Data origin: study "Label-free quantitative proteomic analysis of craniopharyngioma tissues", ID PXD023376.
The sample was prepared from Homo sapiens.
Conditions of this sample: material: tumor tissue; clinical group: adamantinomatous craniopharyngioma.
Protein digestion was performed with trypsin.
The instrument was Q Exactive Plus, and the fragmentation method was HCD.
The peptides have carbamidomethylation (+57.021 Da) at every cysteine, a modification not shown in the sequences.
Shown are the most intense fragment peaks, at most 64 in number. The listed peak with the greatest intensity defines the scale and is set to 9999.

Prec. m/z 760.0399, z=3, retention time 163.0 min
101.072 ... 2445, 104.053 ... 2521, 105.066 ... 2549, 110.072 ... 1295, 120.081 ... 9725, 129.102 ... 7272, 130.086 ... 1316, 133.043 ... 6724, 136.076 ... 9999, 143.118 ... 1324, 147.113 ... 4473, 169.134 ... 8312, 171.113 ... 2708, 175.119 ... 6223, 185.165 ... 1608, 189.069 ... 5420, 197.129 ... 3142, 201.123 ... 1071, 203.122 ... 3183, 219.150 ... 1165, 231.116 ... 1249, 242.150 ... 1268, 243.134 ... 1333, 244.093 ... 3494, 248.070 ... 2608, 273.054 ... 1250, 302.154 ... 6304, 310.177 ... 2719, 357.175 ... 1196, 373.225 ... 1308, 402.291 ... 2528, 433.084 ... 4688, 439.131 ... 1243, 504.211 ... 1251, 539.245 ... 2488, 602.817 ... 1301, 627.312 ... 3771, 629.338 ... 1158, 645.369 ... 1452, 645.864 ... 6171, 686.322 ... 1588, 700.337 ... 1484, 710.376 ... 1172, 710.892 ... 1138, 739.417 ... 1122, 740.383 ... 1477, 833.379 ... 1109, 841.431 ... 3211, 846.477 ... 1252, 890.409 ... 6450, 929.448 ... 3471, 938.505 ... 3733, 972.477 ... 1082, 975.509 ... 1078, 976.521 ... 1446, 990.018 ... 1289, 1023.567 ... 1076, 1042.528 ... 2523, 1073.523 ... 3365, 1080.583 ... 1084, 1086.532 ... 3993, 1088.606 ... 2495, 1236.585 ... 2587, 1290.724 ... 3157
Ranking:
1. KEMDPVTQLYTMTSTLEYK [99%]
Mods: none
Error: +3.1 ppm
Organism: Homo sapiens
Precursor neutral mass: 2277.098 Da
Residues whose order the peaks leave open: K1-D4, P5-V6, T7-Q8, S14-E17
Ion assignments:
101.072 ... 2445 [Q immonium], 104.053 ... 2521 [M immonium], 105.066 ... 2549 [n/a], 110.072 ... 1295 [n/a], 120.081 ... 9725 [n/a], 129.102 ... 7272 [y(1)-H2O], 130.086 ... 1316 [y(1)-NH3], 133.043 ... 6724 [n/a], 136.076 ... 9999 [Y immonium], 143.118 ... 1324 [n/a], 147.113 ... 4473 [y(1)], 169.134 ... 8312 [n/a], 171.113 ... 2708 [n/a], 175.119 ... 6223 [n/a], 185.165 ... 1608 [n/a], 189.069 ... 5420 [n/a], 197.129 ... 3142 [n/a], 201.123 ... 1071 [n/a], 203.122 ... 3183 [n/a], 219.150 ... 1165 [n/a], 231.116 ... 1249 [n/a], 242.150 ... 1268 [n/a], 243.134 ... 1333 [n/a], 244.093 ... 3494 [n/a], 248.070 ... 2608 [n/a], 273.054 ... 1250 [n/a], 302.154 ... 6304 [n/a], 310.177 ... 2719 [y(2)], 357.175 ... 1196 [n/a], 373.225 ... 1308 [n/a], 402.291 ... 2528 [n/a], 433.084 ... 4688 [n/a], 439.131 ... 1243 [n/a], 504.211 ... 1251 [b(4)], 539.245 ... 2488 [n/a], 602.817 ... 1301 [n/a], 627.312 ... 3771 [n/a], 629.338 ... 1158 [n/a], 645.369 ... 1452 [n/a], 645.864 ... 6171 [n/a], 686.322 ... 1588 [n/a], 700.337 ... 1484 [b(6)], 710.376 ... 1172 [n/a], 710.892 ... 1138 [n/a], 739.417 ... 1122 [n/a], 740.383 ... 1477 [y(6)], 833.379 ... 1109 [n/a], 841.431 ... 3211 [y(7)], 846.477 ... 1252 [n/a], 890.409 ... 6450 [n/a], 929.448 ... 3471 [b(8)], 938.505 ... 3733 [n/a], 972.477 ... 1082 [y(8)], 975.509 ... 1078 [n/a], 976.521 ... 1446 [n/a], 990.018 ... 1289 [n/a], 1023.567 ... 1076 [n/a], 1042.528 ... 2523 [b(9)], 1073.523 ... 3365 [y(9)], 1080.583 ... 1084 [n/a], 1086.532 ... 3993 [n/a], 1088.606 ... 2495 [n/a], 1236.585 ... 2587 [y(10)], 1290.724 ... 3157 [n/a]